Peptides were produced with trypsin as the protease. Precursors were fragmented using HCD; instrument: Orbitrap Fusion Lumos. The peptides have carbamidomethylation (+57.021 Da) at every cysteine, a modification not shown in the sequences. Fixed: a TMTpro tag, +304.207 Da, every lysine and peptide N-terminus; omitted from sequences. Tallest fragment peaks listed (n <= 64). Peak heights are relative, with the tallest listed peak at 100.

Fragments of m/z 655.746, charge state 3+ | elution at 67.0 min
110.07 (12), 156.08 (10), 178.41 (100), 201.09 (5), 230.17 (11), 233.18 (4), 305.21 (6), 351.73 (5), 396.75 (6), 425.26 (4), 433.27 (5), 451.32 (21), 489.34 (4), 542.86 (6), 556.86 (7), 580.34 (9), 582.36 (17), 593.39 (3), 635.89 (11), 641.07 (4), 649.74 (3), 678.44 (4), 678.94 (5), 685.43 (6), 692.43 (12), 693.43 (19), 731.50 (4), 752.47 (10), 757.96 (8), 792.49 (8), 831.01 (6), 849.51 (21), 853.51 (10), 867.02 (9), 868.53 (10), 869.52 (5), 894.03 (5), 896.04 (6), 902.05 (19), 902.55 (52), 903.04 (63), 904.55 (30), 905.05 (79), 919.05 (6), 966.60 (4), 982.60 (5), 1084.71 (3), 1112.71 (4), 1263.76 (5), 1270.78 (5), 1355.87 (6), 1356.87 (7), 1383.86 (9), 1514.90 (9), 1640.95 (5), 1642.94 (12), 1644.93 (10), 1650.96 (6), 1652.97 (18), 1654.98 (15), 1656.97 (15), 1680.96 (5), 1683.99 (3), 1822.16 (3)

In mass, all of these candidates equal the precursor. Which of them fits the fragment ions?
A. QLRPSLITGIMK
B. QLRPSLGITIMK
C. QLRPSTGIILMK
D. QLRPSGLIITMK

It's A: QLRPSLITGIMK. Tally of matched b and y ions: 16 for A, 12 for B, 11 for C and 9 for D.

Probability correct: 0.99
Ion assignments:
mz,ion
451.32,y1 +K
582.36,y2 +M
752.47,y4 +GI
853.51,y5 +T
966.60,y6 +I
1263.76,y9 +PSL
433.27,b1 +Q
351.73,b3^2 +LR
1112.71,b7
556.86,b7^2
1270.78,b9 +TG
635.89,b9^2
1383.86,b10 +I
692.43,b10^2
1514.90,b11 +M
757.96,b11^2
685.43,b3-NH3
868.53,b5-H2O
869.52,b5-NH3
982.60,b6-NH3
1084.71,a7
1355.87,a10
649.74,prec-H2O^3
305.21,intact tag
1356.87,a10 iso1